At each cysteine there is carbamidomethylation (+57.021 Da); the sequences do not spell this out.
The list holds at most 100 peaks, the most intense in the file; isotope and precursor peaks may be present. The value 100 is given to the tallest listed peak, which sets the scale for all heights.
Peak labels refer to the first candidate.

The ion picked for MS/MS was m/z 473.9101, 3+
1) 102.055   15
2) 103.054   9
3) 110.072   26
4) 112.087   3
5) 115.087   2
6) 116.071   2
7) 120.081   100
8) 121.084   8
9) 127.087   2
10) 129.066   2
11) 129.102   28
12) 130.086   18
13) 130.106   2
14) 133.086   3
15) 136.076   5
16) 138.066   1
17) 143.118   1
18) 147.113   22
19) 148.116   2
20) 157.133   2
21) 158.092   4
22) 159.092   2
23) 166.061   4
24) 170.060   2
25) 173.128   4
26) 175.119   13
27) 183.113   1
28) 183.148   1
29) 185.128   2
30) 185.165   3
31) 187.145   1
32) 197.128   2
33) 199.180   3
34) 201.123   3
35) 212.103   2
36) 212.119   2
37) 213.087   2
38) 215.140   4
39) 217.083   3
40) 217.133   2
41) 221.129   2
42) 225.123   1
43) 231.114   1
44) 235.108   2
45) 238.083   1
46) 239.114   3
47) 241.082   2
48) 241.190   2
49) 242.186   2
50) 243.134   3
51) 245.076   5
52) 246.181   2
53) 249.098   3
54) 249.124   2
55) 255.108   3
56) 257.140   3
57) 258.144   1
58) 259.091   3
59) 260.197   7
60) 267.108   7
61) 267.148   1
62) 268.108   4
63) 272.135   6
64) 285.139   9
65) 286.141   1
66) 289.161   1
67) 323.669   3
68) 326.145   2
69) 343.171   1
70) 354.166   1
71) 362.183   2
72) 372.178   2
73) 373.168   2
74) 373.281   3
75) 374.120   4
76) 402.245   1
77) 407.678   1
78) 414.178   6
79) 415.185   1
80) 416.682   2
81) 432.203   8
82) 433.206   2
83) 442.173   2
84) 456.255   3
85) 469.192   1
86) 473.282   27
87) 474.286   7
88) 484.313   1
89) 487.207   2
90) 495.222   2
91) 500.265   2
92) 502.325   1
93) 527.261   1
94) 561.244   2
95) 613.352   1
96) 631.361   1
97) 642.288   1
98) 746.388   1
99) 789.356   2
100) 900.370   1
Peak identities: imm(E) (102.055), imm(H) (110.072), imm(F) (120.081), imm(F) M+1 (121.084), y1-H2O (129.102), y1-NH3 (130.086), y1-H2O M+1 (130.106), y1 (147.113), y1 M+1 (148.116), y3++ (187.145), internal EL-CO (215.140), internal DE-CO (217.083), internal EL-H2O (225.123), internal HE-CO (239.114), internal EE-H2O (241.082), y2-H2O (242.186), internal EL (243.134), internal DE (245.076), internal HE-H2O (249.098), internal EE (259.091), y2 (260.197), internal HE (267.108), a2 (267.148), internal EEL-H2O (354.166), internal EEL (372.178), y3 (373.281), internal DEE (374.120), internal FHE (414.178), internal FHE M+1 (415.185), b3 (432.203), b3 M+1 (433.206), y4-H2O (484.313), internal ELDE (487.207), internal HELD (495.222), y4 (502.325), internal FHEL (527.261), b4 (561.244), y5-H2O (613.352), y5 (631.361), y6 (746.388), b6 (789.356)
Sequence: FFHELDEELLK
Confidence: almost certain, 98%
Calculated monoisotopic mass: 1418.7082 Da | Precursor error: +0.2 ppm | Share of listed intensity explained: 63% | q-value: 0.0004 | Order not shown by the fragments: F1-H3

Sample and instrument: Digestion was done with trypsin. How were the ions fragmented? By HCD.